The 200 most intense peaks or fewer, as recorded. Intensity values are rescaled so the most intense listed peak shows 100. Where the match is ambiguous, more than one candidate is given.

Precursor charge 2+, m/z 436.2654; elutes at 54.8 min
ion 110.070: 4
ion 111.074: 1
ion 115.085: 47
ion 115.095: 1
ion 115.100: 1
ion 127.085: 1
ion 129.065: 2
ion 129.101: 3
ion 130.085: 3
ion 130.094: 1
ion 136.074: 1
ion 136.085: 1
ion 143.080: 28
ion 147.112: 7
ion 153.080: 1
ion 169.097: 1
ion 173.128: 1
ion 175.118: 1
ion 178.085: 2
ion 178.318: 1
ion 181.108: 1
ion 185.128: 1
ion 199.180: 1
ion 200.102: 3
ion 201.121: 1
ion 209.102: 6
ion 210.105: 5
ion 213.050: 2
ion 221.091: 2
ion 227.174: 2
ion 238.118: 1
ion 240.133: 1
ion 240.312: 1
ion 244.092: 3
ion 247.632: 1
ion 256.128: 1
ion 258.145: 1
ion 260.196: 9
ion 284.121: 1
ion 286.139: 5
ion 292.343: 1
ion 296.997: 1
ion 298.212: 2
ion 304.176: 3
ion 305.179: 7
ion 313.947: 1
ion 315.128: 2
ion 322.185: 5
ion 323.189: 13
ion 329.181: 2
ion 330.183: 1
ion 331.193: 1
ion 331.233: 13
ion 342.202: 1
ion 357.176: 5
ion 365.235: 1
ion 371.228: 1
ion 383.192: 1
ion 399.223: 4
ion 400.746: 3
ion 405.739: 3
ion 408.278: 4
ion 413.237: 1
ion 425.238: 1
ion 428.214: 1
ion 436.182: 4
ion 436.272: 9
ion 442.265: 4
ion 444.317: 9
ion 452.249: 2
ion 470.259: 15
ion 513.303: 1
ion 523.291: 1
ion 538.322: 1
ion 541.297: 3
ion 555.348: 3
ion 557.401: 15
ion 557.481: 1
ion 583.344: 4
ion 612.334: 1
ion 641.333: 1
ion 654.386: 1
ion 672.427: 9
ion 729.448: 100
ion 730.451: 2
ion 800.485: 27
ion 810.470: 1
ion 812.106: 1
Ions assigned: 147.11: y1 +K, 260.20: y2 +L, 331.23: y3 +A, 444.32: y4 +L, 557.40: y5 +L, 672.43: y6 +D, 729.45: y7 +G, 800.49: y8 +A, 400.75: y8++, 143.08: b2 +AA, 200.10: b3 +G, 315.13: b4 +D, 428.21: b5 +L, 541.30: b6 +L, 612.33: b7 +A, 129.10: y1-H2O, 130.09: y1-NH3, 523.29: b6-H2O, 115.09: a2, 513.30: a6, 129.07: internal-AG, 185.13: internal-LA, 199.18: internal-LL-CO, 227.17: internal-LL, 244.09: internal-AGD, 286.14: internal-GDL, 298.21: internal-LLA, 342.20: internal-DLL, 357.18: internal-AGDL, 399.22: internal-GDLL, 413.24: internal-DLLA, 730.45: y7 13C
Match: AAGDLLALK
Match probability: 0.99
Molecular formula: C39H70N10O12; Precursor error: -1.4 ppm; Matched intensity: 71%; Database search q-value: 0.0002

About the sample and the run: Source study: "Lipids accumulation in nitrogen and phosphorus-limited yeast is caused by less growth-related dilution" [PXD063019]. Species in the dataset: Yarrowia lipolytica and Rhodotorula toruloides. Sample conditions: strain: IFO0880; material: cells; method: label-free data-dependent acquisition, Orbitrap Fusion Lumos. Protein cleavage by trypsin. The data were collected using HCD fragmentation.